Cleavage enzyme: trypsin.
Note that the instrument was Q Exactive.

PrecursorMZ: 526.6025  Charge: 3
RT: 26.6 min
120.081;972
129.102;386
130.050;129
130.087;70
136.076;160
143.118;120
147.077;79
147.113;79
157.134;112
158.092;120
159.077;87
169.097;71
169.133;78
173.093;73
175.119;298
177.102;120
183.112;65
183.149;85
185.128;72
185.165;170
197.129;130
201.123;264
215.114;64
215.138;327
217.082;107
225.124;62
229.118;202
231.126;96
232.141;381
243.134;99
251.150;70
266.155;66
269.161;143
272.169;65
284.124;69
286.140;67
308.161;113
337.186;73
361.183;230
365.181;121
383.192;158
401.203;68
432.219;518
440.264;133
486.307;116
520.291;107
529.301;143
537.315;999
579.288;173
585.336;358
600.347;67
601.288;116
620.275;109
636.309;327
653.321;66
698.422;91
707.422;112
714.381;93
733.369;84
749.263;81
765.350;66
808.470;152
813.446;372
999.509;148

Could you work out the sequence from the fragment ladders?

The neutral mass of the precursor (m/z 526.6025, 3+) is 1576.786 Da.

The y-ion series, read from the C-terminus, with a start of 19.018 (water plus a proton):
y1 175.119: +156.101 = R
y2 232.141: +57.022 = G
y3 361.183: +129.042 = E
y4 432.219: +71.036 = A
y5 579.288: +147.069 = F
y6 636.309: +57.021 = G
y7 765.350: +129.041 = E
Difference between MH+ and the last y ion: 812.44 = a stretch that the mass alone does not identify

Start at 1.007 (a proton) and follow the b series from the N-terminus:
b(n) 585.336: +584.329 = a stretch that the mass alone does not identify
b(n) 698.422: +113.086 = L/I
b(n) 813.446: +115.024 = D
b(n) 999.509: +186.063 = a gap consistent with W, or A + D, or E + G

So far the sequence reads <584.329>LDEGFAEGR, with masses in place of the unread parts. Mass does not tell L from I, so L stands for either.

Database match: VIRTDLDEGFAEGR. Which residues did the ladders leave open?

The gap of 584.329 is VIRTD, calculated 584.328.
The peptide's calculated mass is 1576.785 Da.

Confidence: almost certain, 99%
Peak annotations: 120.081: immonium F, 158.092: y1-NH3, 175.119: y1, 185.165: a2, 215.114: y2-NH3, 232.141: y2, 361.183: y3, 432.219: y4, 579.288: y5, 585.336: b5, 636.309: y6, 698.422: b6, 765.350: y7, 813.446: b7, 999.509: b9